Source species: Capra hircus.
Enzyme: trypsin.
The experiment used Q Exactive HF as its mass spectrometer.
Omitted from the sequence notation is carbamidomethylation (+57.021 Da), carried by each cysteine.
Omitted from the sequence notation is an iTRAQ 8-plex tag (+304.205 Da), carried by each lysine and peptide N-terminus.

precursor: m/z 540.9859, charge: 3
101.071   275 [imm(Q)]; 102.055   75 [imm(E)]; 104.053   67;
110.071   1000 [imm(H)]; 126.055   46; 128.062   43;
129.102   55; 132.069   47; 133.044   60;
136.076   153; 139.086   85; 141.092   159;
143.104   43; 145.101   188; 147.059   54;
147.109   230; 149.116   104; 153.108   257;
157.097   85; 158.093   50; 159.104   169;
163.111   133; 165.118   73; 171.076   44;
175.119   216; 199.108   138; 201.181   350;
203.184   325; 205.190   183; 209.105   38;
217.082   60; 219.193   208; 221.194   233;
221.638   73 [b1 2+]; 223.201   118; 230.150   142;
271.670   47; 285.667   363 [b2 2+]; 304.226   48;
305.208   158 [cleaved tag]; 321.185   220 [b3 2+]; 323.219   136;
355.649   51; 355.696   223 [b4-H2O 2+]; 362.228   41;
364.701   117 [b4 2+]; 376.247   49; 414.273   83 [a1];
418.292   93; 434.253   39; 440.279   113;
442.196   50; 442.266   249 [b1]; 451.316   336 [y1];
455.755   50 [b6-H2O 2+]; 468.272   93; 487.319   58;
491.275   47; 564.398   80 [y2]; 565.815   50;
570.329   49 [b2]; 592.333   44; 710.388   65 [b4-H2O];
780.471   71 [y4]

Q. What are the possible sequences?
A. {"HQASISELK": 0.99}

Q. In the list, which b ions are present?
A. b1, b2, b3 and b4.